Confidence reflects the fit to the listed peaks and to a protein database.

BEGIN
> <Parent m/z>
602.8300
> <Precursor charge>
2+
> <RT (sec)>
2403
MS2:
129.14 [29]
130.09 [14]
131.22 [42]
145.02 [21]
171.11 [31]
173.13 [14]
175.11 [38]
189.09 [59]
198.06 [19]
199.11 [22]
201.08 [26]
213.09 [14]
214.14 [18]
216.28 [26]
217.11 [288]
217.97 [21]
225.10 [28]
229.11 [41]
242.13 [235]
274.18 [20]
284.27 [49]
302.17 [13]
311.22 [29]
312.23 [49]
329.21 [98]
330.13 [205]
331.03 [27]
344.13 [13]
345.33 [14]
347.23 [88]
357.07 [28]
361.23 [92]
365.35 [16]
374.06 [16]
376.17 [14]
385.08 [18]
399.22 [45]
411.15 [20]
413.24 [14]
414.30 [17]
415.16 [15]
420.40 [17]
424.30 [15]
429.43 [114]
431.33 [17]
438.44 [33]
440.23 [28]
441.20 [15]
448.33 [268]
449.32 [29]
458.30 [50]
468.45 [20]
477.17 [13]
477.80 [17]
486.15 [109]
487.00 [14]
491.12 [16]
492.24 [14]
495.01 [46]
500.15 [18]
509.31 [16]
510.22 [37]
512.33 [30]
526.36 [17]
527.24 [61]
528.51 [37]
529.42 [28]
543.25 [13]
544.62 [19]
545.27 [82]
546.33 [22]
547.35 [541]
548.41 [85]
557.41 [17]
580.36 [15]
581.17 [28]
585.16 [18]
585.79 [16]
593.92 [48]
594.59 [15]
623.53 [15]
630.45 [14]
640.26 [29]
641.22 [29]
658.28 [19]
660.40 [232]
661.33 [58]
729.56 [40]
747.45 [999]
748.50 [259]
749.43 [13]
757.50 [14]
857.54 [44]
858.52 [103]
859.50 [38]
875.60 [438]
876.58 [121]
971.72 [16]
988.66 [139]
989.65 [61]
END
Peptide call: TDLQSIVSSVR [99%]
Molecular formula: C50H89N15O19; Precursor mass error: -0.4 ppm; Backbone bonds with an ion: 8 of 10; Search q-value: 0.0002; Protein's organism: Ruminiclostridium cellulolyticum; Residues the ladder does not order: T1-D2, S9-V10
Assigned peaks: y1 at 175.11, a2 at 189.09, b2-H2O at 199.11, b2 at 217.11, b3-H2O at 312.23, b3 at 330.13, y3 at 361.23, y8-H2O(2+) at 429.43, y8(2+) at 438.44, b4-H2O at 440.23, y4 at 448.33, y4 iso1 at 449.32, b4 at 458.30, y9(2+) at 495.01, b5-H2O at 527.24, b5 at 545.27, b5 iso1 at 546.33, y5 at 547.35, y5 iso1 at 548.41, precursor-H2O(2+) at 593.92, b6-H2O at 640.26, y6 at 660.40, y6 iso1 at 661.33, y7 at 747.45, y7 iso1 at 748.50, y8-H2O at 857.54, y8-NH3 at 858.52, y8-NH3 iso1 at 859.50, y8 at 875.60, y8 iso1 at 876.58, y9 at 988.66, y9 iso1 at 989.65

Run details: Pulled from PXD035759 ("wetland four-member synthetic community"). Experimental condition: organism: Ruminiclostridium cellulolyticum + Desulfovibrio vulgaris + Methanospirillum hungatei + Methanosaeta concilii; strain: H10 + Hildenborough + JF-1 + GP6; material: cells (quad-culture cell pellet); medium: modified VM medium with 10 g/L cellulose. The enzyme used for digestion was trypsin. Mass spectrometer: LTQ Orbitrap Elite. Fragmentation method: HCD. MS2 resolution: low (0.5 m/z tolerance).